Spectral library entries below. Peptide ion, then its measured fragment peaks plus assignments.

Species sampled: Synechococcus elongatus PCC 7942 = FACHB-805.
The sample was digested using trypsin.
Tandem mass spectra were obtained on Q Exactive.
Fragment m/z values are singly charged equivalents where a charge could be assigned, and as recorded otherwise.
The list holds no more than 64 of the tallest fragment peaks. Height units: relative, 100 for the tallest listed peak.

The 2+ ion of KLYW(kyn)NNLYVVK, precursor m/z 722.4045
110.071	3	?
119.049	3	?
120.081	6	?
127.087	6	?
129.102	100	y1-H2O+
130.086	21	y1-NH3+
133.076	3	?
136.076	58	Y immonium
141.103	4	?
146.060	3	?
147.113	35	y1+
155.082	5	?
158.093	3	?
171.150	2	?
174.055	5	?
175.119	14	?
181.097	3	?
183.150	3	?
191.085	14	?
197.165	10	?
214.192	3	a2+
219.080	11	?
224.176	6	b2-H2O+
225.160	3	b2-NH3+
228.135	3	NL internal
228.171	3	y2-H2O+
235.144	2	YV-CO internal
242.187	10	b2+
246.181	23	y2+
247.144	6	?
249.160	5	LY-CO internal
263.138	3	YV internal
277.154	3	LY internal
284.124	3	?
342.180	4	NNL internal
345.252	9	y3+
348.121	6	?
354.145	3	YW(kyn) internal
377.179	3	?
399.151	3	?
405.250	4	b3+
463.148	4	?
490.265	4	NLYV internal
505.239	3	NNLY internal
508.314	8	y4+
560.279	3	?
653.320	7	?
678.289	6	?
695.318	3	?
735.438	4	y6+
768.342	3	?
823.409	5	b6+
849.480	4	y7+
869.400	12	?
936.492	11	b7+
982.487	5	?
1039.558	7	y8+
1082.533	3	b8-NH3+
1097.501	6	?
1099.555	11	b8+
1198.637	10	b9+
1202.625	16	y9+
1226.552	6	?
1315.702	8	y10+
Certainty: probable